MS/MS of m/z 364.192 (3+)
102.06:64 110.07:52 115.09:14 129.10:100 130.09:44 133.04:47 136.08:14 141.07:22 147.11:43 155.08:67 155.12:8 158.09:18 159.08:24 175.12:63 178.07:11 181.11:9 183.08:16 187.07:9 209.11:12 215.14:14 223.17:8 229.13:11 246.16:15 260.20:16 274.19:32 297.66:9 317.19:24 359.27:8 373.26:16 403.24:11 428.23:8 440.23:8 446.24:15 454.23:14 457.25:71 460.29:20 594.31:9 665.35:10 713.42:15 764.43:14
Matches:
- EAC(+57.02)QDKVLK: good, 90%
Modified residues: carbamidomethylation on C3
Calculated mass: 1089.5488 Da
Explained intensity: 36%
Neutral mass: 1089.554 Da
Residues the ladder does not order: E1-K6
Matched peaks: 147.11 y1 +K, 260.20 y2 +L, 359.27 y3 +V, 129.10 y1-H2O, 130.09 y1-NH3, 713.42 y6-NH3, 183.08 b2-H2O, 102.06 a1, 133.04 immonium C(cam)

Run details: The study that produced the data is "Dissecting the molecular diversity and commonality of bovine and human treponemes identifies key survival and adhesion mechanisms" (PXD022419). Conditions of this sample: material: cell pellet. Proteins were cut into peptides with trypsin. The instrument was Q Exactive.